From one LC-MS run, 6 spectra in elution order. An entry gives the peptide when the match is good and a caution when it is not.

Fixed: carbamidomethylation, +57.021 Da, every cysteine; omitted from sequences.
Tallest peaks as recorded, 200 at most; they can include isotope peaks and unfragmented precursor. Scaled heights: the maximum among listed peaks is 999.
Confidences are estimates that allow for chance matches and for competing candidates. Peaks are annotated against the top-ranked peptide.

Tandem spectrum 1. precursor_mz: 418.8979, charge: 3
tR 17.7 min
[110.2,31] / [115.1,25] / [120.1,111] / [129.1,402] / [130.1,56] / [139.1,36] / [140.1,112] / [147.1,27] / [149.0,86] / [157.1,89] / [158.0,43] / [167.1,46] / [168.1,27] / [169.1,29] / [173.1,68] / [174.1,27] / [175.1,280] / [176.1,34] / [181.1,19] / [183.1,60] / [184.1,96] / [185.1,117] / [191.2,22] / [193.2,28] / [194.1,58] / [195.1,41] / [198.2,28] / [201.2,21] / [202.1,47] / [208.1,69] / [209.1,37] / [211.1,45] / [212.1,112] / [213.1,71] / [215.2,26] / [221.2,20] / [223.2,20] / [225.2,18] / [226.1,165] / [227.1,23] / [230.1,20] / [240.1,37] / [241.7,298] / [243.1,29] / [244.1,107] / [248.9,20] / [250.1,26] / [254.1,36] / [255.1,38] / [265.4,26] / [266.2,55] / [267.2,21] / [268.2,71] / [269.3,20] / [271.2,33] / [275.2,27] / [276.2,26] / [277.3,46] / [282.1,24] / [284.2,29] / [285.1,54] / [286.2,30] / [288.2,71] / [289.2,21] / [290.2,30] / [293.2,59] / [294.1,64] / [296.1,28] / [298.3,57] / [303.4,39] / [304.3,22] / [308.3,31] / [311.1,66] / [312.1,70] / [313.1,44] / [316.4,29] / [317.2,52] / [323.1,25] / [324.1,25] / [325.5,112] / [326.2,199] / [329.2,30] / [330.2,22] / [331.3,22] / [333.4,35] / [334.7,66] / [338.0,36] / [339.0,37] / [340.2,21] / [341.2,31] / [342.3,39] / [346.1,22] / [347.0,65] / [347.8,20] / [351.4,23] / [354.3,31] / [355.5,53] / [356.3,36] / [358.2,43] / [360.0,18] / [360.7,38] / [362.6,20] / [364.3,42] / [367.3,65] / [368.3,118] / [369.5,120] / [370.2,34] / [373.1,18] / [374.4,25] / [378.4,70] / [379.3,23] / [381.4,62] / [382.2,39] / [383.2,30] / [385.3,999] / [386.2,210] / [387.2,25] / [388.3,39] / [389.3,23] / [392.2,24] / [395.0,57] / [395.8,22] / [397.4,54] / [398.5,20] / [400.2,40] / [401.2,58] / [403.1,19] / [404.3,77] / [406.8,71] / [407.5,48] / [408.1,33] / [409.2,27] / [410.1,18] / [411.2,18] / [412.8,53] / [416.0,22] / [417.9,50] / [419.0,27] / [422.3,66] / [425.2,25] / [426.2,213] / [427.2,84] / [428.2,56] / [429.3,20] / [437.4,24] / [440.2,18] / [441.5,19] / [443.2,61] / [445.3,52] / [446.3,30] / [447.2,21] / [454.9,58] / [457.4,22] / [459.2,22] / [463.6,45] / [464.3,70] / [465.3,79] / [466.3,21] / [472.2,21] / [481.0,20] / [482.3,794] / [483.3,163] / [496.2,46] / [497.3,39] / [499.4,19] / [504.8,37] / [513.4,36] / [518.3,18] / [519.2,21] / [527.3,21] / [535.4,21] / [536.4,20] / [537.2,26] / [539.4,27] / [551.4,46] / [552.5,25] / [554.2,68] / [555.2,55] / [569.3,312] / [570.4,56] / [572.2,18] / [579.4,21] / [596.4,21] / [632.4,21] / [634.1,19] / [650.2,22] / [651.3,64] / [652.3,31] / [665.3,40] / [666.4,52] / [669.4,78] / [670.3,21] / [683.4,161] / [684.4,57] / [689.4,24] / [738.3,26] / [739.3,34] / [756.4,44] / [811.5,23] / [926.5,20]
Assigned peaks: 175.1 [y1], 288.2 [y2], 385.3 [y3], 482.3 [y4], 241.7 [y4++], 569.3 [y5], 683.4 [y6], 926.5 [y8], 230.1 [b2], 329.2 [b3], 157.1 [y1-H2O], 368.3 [y3-NH3], 212.1 [b2-H2O], 426.2 [b4-H2O], 386.2 [y3 M+1], 483.3 [y4 M+1], 570.4 [y5 M+1], 684.4 [y6 M+1]
Peptide call: QTVDKNSPPIR
Certainty: confident, 99%
Share of listed intensity explained: 34%
From protein: Membrane protein insertase YidC (yidC, A0A7Y7QTE4)
Neutral mass: 1253.672 Da
Residues whose order the peaks leave open: Q1-T2, D4-K5

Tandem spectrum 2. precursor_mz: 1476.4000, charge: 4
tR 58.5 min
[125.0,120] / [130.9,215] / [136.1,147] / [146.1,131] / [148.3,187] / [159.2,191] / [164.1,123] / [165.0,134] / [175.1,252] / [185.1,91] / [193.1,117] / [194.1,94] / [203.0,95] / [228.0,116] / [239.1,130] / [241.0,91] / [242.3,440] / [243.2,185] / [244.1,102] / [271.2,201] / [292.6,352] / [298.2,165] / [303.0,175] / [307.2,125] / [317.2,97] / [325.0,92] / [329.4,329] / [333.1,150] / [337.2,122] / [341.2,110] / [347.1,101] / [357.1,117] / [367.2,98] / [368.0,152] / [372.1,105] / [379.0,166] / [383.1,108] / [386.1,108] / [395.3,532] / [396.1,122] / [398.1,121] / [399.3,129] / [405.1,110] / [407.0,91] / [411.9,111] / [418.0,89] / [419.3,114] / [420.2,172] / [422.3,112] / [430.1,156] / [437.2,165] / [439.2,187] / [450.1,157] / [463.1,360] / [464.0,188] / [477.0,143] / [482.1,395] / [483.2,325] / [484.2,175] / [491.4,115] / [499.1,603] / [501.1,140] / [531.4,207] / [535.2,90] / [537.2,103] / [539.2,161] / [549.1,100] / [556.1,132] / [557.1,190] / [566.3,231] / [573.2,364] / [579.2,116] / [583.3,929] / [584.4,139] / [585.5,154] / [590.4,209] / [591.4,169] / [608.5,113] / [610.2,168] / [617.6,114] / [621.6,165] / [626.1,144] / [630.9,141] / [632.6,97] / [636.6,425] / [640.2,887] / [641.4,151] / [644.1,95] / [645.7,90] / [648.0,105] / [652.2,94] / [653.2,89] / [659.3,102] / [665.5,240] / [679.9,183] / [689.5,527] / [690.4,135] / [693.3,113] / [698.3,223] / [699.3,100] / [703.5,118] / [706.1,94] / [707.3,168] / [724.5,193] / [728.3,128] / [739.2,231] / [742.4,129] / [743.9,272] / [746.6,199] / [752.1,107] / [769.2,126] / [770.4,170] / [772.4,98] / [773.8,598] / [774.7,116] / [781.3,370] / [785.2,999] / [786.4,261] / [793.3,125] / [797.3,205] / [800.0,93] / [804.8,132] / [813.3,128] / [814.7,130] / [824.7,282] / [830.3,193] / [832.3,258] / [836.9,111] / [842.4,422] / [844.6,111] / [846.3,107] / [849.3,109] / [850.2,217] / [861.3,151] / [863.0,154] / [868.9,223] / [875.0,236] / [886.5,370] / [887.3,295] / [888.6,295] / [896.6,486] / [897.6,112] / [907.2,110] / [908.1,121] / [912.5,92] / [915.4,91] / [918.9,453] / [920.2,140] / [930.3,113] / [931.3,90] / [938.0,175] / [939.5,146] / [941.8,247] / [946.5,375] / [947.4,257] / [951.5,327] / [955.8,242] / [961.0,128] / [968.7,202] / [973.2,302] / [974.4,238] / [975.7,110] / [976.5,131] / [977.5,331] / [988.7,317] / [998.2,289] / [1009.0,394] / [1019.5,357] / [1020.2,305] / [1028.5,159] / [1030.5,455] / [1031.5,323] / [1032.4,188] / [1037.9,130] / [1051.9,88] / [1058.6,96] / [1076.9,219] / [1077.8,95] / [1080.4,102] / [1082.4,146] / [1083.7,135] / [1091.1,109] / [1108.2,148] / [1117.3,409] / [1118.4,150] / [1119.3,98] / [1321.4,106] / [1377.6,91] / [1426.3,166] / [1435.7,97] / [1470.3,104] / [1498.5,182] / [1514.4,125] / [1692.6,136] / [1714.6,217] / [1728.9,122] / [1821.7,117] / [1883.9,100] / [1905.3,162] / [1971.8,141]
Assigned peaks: none
Peptide call: no confident match
Neutral mass: 5901.571 Da

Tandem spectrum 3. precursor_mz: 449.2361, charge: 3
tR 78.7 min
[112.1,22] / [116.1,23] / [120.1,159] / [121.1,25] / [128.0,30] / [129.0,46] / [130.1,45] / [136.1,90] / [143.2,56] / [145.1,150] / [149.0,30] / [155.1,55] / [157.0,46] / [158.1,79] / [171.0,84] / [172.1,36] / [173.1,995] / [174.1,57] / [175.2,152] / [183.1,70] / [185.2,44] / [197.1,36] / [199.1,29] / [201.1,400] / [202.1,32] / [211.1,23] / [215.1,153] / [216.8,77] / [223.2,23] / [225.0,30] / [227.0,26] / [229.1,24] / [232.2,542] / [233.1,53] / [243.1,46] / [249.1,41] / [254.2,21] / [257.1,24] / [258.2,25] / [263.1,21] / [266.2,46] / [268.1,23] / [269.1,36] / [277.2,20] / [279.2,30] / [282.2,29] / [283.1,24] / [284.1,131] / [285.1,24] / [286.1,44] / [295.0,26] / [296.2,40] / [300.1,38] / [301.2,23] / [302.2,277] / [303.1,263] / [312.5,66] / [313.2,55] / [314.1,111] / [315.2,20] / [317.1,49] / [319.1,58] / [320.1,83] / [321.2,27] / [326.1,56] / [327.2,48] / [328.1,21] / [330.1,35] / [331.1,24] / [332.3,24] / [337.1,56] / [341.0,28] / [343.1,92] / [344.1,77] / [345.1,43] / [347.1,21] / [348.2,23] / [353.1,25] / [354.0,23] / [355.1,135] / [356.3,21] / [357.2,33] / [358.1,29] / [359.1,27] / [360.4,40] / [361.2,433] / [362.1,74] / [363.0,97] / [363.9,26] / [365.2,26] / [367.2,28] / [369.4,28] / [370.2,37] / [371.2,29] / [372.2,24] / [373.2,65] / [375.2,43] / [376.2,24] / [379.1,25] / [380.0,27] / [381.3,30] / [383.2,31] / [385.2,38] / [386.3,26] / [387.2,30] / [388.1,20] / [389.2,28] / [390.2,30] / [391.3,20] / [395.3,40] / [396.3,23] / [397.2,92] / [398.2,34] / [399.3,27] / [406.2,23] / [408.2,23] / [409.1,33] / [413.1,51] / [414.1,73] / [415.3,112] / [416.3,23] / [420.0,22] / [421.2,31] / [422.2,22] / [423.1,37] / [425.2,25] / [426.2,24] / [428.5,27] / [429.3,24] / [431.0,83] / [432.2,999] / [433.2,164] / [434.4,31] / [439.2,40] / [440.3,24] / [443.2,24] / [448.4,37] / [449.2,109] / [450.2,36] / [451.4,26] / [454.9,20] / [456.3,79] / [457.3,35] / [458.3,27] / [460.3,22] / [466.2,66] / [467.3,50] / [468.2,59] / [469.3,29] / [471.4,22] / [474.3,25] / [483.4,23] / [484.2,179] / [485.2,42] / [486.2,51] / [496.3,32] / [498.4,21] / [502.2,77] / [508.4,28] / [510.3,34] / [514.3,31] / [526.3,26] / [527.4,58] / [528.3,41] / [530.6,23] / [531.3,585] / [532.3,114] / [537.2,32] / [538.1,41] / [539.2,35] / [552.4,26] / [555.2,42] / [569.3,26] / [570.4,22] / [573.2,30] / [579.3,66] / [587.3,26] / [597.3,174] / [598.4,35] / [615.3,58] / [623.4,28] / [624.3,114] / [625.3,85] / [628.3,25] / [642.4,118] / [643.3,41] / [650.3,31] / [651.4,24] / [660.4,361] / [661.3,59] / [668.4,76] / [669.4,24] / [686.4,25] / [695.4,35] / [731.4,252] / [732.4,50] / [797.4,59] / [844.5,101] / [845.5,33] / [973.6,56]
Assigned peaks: none
Peptide call: unassigned
Neutral mass: 1344.686 Da

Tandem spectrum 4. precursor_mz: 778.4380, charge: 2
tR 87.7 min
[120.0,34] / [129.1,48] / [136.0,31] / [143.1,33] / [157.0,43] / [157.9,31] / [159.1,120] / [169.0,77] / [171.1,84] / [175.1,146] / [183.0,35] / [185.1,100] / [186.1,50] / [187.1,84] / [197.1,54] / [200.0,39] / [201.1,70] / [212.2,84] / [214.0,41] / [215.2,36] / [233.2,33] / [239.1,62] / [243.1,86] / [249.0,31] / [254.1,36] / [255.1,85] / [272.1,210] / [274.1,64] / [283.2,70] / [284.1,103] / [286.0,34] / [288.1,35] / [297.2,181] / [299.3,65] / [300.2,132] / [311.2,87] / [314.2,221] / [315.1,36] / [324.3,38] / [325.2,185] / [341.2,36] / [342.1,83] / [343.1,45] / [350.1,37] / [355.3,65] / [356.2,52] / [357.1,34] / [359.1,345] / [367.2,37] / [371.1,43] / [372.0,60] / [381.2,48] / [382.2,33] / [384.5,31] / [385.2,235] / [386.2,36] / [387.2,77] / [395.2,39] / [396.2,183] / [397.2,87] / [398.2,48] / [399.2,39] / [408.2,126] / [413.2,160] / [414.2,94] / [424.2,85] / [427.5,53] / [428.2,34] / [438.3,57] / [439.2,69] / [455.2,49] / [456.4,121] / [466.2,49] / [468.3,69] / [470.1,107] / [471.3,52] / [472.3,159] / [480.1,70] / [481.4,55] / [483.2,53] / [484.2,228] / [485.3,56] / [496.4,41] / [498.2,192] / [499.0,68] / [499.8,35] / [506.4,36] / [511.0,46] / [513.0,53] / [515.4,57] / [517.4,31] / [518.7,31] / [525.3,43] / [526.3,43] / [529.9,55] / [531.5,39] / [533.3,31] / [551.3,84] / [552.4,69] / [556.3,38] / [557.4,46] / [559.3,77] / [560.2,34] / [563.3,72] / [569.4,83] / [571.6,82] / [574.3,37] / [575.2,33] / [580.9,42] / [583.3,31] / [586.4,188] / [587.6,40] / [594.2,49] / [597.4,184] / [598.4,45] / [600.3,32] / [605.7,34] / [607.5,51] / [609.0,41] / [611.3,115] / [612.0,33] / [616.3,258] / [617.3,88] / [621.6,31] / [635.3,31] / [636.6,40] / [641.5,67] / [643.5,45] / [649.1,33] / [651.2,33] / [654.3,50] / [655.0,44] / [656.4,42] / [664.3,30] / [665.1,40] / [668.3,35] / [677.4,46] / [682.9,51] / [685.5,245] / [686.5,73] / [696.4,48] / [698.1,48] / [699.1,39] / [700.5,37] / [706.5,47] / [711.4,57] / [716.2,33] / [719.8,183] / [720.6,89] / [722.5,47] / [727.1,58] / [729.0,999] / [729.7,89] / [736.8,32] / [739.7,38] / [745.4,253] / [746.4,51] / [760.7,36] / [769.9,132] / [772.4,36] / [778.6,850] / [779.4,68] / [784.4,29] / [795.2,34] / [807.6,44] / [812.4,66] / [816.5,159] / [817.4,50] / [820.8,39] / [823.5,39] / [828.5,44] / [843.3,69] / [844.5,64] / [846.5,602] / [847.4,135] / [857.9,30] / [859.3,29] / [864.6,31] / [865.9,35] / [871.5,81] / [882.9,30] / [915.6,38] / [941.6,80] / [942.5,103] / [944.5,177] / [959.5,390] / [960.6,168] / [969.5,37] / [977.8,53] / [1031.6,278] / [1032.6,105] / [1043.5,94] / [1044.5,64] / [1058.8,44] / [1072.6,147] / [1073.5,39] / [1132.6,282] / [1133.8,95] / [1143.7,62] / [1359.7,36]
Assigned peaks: 175.1 [y1], 274.1 [y2], 387.2 [y3], 515.4 [y4], 586.4 [y5], 685.5 [y6], 816.5 [y7], 944.5 [y8], 1031.6 [y9], 1132.6 [y10], 1359.7 [y13], 729.0 [y14++], 197.1 [b2], 254.1 [b3], 311.2 [b4], 424.2 [b5], 525.3 [b6], 871.5 [b9], 569.4 [y5-NH3], 283.2 [a4], 396.2 [a5], 942.5 [a10], 587.6 [y5 M+1], 686.5 [y6 M+1], 817.4 [y7 M+1], 1032.6 [y9 M+1], 1133.8 [y10 M+1]
Peptide call: VPGGLTSQMVAQLVR
Certainty: confident, 99%
Share of listed intensity explained: 23%
Neutral mass: 1554.861 Da
Residues whose order the peaks leave open: none

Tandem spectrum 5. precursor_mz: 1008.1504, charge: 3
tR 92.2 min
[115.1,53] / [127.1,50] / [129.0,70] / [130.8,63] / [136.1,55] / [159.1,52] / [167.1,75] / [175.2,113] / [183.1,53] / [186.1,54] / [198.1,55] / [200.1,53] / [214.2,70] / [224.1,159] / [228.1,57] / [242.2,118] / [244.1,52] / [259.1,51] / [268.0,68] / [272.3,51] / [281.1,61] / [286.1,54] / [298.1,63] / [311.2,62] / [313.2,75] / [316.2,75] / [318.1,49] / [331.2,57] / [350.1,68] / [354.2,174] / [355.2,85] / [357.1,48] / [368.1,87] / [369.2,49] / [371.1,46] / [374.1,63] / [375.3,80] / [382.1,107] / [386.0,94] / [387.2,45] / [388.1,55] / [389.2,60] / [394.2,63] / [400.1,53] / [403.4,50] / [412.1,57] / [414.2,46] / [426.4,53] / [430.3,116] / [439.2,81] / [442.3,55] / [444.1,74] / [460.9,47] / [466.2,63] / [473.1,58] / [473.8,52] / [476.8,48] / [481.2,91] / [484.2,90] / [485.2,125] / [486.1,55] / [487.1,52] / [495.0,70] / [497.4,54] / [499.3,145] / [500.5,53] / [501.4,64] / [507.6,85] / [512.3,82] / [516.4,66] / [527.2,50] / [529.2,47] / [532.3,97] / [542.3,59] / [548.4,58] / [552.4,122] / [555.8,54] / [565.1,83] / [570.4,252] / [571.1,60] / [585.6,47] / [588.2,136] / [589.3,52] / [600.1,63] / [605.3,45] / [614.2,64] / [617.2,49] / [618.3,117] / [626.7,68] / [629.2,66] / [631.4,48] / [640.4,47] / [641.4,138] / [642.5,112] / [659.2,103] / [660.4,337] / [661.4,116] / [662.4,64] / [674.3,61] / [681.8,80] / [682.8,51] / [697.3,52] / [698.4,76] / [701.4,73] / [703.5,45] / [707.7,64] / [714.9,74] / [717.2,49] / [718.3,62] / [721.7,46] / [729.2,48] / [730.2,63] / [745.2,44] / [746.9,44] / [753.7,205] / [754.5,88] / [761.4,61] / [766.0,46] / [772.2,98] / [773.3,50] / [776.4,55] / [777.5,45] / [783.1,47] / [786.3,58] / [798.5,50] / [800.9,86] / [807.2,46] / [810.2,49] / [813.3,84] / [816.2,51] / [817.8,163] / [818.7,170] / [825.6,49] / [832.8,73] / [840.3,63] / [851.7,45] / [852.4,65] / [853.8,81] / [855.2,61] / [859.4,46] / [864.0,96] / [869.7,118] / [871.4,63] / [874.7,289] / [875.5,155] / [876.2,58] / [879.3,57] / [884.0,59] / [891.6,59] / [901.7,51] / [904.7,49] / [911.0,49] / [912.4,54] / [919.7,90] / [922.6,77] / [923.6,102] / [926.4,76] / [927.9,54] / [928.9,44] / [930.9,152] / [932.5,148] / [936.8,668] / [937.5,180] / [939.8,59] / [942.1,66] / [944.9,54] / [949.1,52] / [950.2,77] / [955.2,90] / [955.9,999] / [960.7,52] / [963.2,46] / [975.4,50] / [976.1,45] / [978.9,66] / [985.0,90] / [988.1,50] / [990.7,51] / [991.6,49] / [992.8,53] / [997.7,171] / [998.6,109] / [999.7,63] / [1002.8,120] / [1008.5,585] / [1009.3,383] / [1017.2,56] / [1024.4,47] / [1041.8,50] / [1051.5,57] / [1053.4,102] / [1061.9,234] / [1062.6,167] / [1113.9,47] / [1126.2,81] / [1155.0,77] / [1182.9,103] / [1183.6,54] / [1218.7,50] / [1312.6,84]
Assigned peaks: 175.2 [y1], 375.3 [y3], 660.4 [y6], 817.8 [y14++], 874.7 [y15++], 932.5 [y16++], 997.7 [y17++], 1061.9 [y18++], 1182.9 [y21++], 1312.6 [y24++], 936.8 [y26+++], 955.9 [y27+++], 159.1 [b2], 313.2 [b4], 588.2 [b7], 659.2 [b8], 937.5 [b19++], 382.1 [b5-H2O], 439.2 [b6-H2O], 589.3 [b7 M+1], 661.4 [y6 M+1]
Peptide call: ASGPSGMAGGQQMDLEAERQVFDLATVTR
Certainty: confident, 99%
Share of listed intensity explained: 24%
Neutral mass: 3021.429 Da
Residues whose order the peaks leave open: A1-S2, G6-M7, G9-Q11, E16-R19, Q20-D23, L24-T26, V27-T28

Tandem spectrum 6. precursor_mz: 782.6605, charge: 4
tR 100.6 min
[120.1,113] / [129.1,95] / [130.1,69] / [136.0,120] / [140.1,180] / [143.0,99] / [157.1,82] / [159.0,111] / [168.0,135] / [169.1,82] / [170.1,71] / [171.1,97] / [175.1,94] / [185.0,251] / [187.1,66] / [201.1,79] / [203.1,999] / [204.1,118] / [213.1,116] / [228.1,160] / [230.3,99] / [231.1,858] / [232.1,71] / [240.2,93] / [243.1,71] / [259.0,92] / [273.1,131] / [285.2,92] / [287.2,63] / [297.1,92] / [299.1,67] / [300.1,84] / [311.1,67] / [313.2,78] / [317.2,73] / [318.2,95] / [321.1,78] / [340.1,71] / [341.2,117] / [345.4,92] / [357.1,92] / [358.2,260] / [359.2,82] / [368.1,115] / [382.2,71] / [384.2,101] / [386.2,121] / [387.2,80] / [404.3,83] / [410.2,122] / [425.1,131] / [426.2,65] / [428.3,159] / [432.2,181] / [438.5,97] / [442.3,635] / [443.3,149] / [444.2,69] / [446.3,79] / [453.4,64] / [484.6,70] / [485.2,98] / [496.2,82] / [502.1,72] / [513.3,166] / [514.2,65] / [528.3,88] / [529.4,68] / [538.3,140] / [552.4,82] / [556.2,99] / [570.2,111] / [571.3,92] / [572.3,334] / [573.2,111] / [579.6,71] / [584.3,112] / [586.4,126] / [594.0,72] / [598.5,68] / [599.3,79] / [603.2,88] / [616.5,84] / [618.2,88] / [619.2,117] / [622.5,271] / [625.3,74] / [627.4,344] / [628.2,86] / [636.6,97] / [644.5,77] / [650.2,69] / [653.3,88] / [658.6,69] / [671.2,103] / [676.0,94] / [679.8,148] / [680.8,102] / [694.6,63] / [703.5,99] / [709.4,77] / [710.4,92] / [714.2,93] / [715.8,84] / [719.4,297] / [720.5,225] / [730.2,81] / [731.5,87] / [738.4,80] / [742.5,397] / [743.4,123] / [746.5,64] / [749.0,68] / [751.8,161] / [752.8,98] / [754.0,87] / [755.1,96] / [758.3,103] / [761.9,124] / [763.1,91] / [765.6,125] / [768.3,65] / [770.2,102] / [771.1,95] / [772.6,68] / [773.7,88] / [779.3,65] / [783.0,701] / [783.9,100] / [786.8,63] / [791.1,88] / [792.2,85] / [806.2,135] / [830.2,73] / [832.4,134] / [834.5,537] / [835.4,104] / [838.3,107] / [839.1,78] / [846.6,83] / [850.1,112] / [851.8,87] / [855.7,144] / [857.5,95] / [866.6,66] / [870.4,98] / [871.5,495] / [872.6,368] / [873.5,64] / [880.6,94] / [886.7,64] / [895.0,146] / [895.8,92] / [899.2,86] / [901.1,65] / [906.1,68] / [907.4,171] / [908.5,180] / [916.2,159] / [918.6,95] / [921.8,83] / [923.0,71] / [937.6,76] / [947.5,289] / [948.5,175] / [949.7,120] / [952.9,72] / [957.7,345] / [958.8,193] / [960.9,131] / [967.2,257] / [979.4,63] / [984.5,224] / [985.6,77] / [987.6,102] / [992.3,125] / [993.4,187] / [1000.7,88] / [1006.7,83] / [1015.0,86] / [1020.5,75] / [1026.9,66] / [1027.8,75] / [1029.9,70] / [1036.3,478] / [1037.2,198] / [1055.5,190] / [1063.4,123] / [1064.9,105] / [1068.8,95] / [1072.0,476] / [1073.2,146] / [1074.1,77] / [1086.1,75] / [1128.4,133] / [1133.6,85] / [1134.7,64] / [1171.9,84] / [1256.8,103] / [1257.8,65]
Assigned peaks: 175.1 [y1], 442.3 [y4], 513.3 [y5], 627.4 [y6], 742.5 [y7], 871.5 [y8], 984.5 [y9], 1055.5 [y10], 1036.3 [y21++], 1072.0 [y22++], 1171.9 [y24++], 1256.8 [y26++], 231.1 [b2], 318.2 [b3], 446.3 [b5], 761.9 [b17++], 987.6 [b22++], 834.5 [b27+++], 157.1 [y1-H2O], 213.1 [b2-H2O], 300.1 [b3-H2O], 485.2 [b6-H2O], 203.1 [a2], 443.3 [y4 M+1], 514.2 [y5 M+1], 628.2 [y6 M+1], 743.4 [y7 M+1], 985.6 [y9 M+1]
Peptide call: TESGAGLGLSLASAVAHLHGGSVALEDNAPGLR
Certainty: confident, 99%
Share of listed intensity explained: 28%
From protein: histidine kinase (N4G62_11100, A0ABU5LRK5)
Neutral mass: 3126.613 Da
Residues whose order the peaks leave open: T1-E2, G4-A5, G6-L7, G8-L9, S10-L11, S13-H17, L18-S22, P30-L32

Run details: The study's record names Rhizobium sp. Leaf68 and Sphingomonas sp. Leaf257. Two leaf commensal bacteria, Sphingomonas Leaf257 and Rhizobium Leaf68, were recovered from Arabidopsis phyllosphere after mono- or co-colonization and their proteomes compared. Growth on agar served as a reference to in planta conditions. The aim was to test whether co-occurrence shifts proteome allocation. Digest: trypsin. Instrument: Orbitrap Fusion, HCD. Fragment tolerance: 0.5 m/z.